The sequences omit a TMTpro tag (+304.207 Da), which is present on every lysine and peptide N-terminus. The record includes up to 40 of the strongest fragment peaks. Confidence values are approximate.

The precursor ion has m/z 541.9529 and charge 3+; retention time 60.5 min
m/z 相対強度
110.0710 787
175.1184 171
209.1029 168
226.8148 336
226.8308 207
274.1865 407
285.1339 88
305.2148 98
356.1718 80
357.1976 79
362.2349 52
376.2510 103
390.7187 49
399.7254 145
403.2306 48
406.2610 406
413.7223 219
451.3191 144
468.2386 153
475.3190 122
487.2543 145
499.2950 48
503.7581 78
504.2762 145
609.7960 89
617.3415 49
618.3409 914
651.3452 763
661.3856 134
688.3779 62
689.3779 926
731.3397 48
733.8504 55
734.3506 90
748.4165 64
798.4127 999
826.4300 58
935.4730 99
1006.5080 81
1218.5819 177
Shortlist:
* TPDAHFFTEVR | very strong, 99%
Mods: only the fixed ones | Elemental formula: C68[13C]7H111N17[15N]2O21 | Error: -0.5 ppm | Intensity explained: 83% | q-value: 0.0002 | Residues the ladder does not order: P2-D3
What each peak is: [(110.0710, "imm H"), (175.1184, "y1"), (209.1029, "int AH"), (274.1865, "y2"), (285.1339, "int HF"), (305.2148, "whole tag"), (356.1718, "int AHF"), (403.2306, "y3"), (406.2610, "b1"), (413.7223, "b5++"), (468.2386, "y7++"), (475.3190, "a2"), (487.2543, "b6++"), (503.7581, "y8++"), (504.2762, "y4"), (609.7960, "y10++"), (618.3409, "b3"), (651.3452, "y5"), (661.3856, "a4"), (689.3779, "b4"), (798.4127, "y6"), (826.4300, "b5"), (935.4730, "y7"), (1006.5080, "y8"), (1218.5819, "y10")]

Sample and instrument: Digestion enzyme: trypsin. Recorded on Orbitrap Fusion Lumos.